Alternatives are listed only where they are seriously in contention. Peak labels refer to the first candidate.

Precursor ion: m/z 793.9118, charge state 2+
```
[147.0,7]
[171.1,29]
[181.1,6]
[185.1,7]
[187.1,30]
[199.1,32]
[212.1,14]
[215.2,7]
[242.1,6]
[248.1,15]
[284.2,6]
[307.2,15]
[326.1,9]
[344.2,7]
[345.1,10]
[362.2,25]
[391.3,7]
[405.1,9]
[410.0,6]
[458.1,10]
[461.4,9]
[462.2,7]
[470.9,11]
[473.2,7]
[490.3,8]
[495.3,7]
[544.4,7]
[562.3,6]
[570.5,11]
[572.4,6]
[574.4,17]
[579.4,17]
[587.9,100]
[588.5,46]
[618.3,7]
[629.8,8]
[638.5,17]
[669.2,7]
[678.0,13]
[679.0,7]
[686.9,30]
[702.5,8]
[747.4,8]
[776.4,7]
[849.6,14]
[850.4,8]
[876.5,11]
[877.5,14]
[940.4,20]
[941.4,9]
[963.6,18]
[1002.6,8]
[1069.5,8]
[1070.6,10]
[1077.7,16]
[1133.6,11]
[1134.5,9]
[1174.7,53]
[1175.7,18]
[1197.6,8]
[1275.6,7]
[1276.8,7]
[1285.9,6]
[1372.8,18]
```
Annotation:
  147.0 y1+ +K
  248.1 y2+ +T
  362.2 y3+ +N
  461.4 y4+ +V
  574.4 y5+ +L
  702.5 y6+ +Q
  849.6 y7+ +F
  963.6 y8+ +N
  1077.7 y9+ +N
  1174.7 y10+ +P
  587.9 y10++
  1275.6 y11+ +T
  638.5 y11++
  1372.8 y12+ +P
  686.9 y12++
  215.2 b2+ +DV
  344.2 y3-H2O+
  678.0 y12-H2O++
  187.1 a2+
  284.2 a3+
  1197.6 a11+
  850.4 y7+ iso1
  1175.7 y10+ iso1
  1276.8 y11+ iso1
Matches:
1. DVPTPNNFQLVNTK (very high)
Elemental formula: C70H111N19O23
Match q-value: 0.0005
Protein match: Fibronectin, type III (Ccel_0276, B8I583)
Organism: Ruminiclostridium cellulolyticum
Precursor neutral mass: 1585.809 Da
Order taken from the database: D1-V2

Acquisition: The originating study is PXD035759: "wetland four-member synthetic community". Cleaved with trypsin. For these measurements the instrument was LTQ Orbitrap Elite and fragmentation was done by HCD. Fragment masses are of low resolution, good to about 0.5 m/z.